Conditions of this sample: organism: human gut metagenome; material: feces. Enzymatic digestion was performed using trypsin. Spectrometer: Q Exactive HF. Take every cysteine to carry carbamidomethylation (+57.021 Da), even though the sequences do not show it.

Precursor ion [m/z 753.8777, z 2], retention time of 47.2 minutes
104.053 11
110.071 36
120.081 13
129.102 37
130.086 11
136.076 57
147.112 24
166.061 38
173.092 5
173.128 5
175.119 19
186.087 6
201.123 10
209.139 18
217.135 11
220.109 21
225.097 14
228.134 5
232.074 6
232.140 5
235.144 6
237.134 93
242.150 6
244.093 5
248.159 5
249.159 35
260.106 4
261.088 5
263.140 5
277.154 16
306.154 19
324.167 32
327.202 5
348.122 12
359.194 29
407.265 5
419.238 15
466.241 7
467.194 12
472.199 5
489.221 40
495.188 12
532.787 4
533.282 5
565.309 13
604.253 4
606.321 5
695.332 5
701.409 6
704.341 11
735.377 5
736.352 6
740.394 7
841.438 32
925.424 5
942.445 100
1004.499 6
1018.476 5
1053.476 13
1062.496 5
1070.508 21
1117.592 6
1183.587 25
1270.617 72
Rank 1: VHSLQPQLDCGPR (secure)
Calculated monoisotopic mass: 1505.7409 Da
Error: -0.0 ppm
Intensity explained: 54%
Cleavages seen: 8 of 12
Observed mass: 1505.741 Da
Peptide ends: one end was not made by the enzyme
Stretches of unproven order: P6-L8, C10-P12
Assigned peaks: imm(H) at 110.071 | internal SL-28 at 173.128 | y1 at 175.119 | internal SL at 201.123 | a2 at 209.139 | internal HS at 225.097 | b2 at 237.134 | internal LQ at 242.150 | b3-18 at 306.154 | b3 at 324.167 | b4-18 at 419.238 | internal HSLQ at 466.241 | y4-17 at 472.199 | y4 at 489.221 | b5 at 565.309 | y5 at 604.253 | y12-18^2 at 695.332 | y12^2 at 704.341 | y8-17 at 925.424 | y8 at 942.445 | y9-17 at 1053.476 | y9 at 1070.508 | y10 at 1183.587 | y11 at 1270.617